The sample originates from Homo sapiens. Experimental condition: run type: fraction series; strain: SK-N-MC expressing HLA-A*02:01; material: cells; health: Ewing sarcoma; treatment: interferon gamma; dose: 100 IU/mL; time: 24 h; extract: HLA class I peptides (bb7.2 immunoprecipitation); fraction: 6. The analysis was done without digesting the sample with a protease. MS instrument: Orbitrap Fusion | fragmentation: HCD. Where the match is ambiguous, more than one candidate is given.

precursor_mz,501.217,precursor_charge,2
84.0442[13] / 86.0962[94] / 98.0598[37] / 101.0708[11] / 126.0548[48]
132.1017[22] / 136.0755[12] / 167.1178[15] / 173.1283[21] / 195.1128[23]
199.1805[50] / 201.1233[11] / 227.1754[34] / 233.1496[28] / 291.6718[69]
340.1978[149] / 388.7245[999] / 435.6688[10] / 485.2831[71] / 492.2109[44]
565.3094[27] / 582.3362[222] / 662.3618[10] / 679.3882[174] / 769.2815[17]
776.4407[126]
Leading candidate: SM[+15.9949]GDYAQTL
Assignment confidence: 90%
Mods: oxidation on M2
Chemical formula: C41H64N10O17S
Monoisotopic mass: 1000.4172 Da
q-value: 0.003
From protein: Transmembrane protein 209 (TMEM209, Q96SK2)
Precursor neutral mass: 1000.419 Da
What each peak is: 132.1017 y1 +L; 233.1496 y2 +T; 769.2815 b7; 492.2109 p-H2O++; 84.0442 immonium Q-NH3; 86.0962 immonium L/I; 101.0708 immonium Q; 136.0755 immonium Y